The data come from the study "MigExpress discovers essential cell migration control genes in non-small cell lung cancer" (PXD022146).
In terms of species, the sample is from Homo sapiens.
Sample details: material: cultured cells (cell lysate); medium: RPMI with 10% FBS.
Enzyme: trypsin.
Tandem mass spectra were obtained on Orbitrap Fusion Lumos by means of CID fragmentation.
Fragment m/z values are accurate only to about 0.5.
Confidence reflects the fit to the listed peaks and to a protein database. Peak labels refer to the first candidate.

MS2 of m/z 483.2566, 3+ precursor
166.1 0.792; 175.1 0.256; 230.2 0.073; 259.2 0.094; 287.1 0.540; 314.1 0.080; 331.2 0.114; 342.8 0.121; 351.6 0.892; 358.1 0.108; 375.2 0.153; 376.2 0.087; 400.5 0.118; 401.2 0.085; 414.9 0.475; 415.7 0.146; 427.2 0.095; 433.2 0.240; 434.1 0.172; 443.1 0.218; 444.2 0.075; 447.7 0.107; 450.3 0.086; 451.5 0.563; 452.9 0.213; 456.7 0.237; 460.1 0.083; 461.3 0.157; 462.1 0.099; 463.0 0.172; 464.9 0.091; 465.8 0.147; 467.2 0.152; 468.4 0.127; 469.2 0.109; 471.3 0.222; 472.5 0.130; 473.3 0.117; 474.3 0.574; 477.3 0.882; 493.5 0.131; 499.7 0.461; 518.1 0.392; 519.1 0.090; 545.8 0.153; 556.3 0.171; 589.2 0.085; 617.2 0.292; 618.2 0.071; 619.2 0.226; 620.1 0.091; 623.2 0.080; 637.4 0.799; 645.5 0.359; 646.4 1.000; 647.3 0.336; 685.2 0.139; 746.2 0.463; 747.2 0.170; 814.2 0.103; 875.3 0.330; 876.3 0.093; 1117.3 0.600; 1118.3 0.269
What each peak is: 351.6 y5^2; 477.3 precursor-H2O^3; 637.4 b8^2; 166.1 y2^2; 1117.3 b7; 287.1 y4^2; 746.2 b4; 518.1 b2; 875.3 b5; 617.2 b3; 1118.3 b7 isotope; 175.1 y1; 456.7 y7-H2O^2; 443.1 y3-NH3; 747.2 b4 isotope; 545.8 y8^2; 465.8 y7^2; 331.2 y2; 358.1 b1; 814.2 y6-NH3; 876.3 b5 isotope; 519.1 b2 isotope; 589.2 a3; 460.1 y3; 314.1 y2-NH3; 444.2 y3-NH3 isotope; 618.2 b3 isotope
Call: (tmt)-QC(cam)VEEIERR (almost certain, 99%)
Modified residues: a TMT 6/10/11-plex tag on the N-terminus and carbamidomethylation on C2
Chemical formula: C56[13C]4H103N18[15N]O20S
Mass error: +1.9 ppm
Matched intensity: 52%
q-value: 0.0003
Protein: Breakpoint cluster region protein (BCR, P11274)
Position in protein: 1073-1081
Precursor neutral mass: 1446.748 Da
Order not shown by the fragments: none